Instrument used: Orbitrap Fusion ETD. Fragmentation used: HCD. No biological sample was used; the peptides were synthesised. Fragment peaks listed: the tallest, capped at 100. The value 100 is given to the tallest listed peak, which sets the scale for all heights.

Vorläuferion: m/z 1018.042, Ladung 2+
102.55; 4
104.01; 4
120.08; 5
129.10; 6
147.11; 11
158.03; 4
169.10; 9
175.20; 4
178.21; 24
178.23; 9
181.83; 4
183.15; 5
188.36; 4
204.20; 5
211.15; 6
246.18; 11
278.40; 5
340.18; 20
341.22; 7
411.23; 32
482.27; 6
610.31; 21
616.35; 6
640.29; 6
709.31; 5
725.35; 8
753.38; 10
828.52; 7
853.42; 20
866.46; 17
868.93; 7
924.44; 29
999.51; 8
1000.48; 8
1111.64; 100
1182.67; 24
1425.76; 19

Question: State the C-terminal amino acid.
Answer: Lysine (K)

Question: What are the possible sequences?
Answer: APLEAQDQAPGEGEGLLIVK
Match probability: 99%

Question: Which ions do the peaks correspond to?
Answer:
1111.64  y11
411.23  b4
924.44  b9
1182.67  y12
610.31  b6
340.18  internal-PLE
853.42  b8
1425.76  y14
246.18  y2
147.11  y1
169.10  b2
725.35  b7
868.93  y17-17^2+
828.52  y8
129.10  y1-18
482.27  b5
211.15  internal-PL
183.15  internal-PL-28

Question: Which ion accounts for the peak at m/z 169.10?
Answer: m/z 169.10 is due to b2, that is, the first 2 residues (AP), charge 1+.

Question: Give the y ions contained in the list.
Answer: y1, y2, y8, y11, y12 and y14.